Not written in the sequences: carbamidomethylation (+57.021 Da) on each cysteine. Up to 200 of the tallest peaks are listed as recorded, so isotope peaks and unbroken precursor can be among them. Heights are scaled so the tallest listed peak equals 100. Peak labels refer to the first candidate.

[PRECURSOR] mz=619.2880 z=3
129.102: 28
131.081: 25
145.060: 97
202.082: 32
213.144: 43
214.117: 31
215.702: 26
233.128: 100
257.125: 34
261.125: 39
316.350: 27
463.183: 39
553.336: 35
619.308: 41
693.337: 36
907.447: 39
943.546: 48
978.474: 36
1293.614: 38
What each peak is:
129.102: y1-H2O
145.060: b2
202.082: b3
463.183: PYSD internal
693.337: y6
907.447: y8
978.474: y9
1293.614: y12
Rank 1: SGGTPYSDLADVDTDKSK (prob. 90%)
Chemical formula: C77H122N20O33
Calculated monoisotopic mass: 1854.8483 Da
Error: -3.3 ppm
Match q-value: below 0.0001
Neutral mass: 1854.842 Da
Residues whose order the peaks leave open: S1-G2, T4-Y6, S7-L9, D11-V12, D13-K18

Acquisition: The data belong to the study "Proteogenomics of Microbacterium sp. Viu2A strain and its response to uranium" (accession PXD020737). The biological material was derived from Microbacterium sp. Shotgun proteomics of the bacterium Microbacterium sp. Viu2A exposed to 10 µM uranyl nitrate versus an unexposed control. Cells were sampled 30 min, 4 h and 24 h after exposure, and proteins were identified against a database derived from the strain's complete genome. Experimental condition: strain: Viu2A. The peptides result from digestion with trypsin. The instrument in this experiment was Q Exactive HF.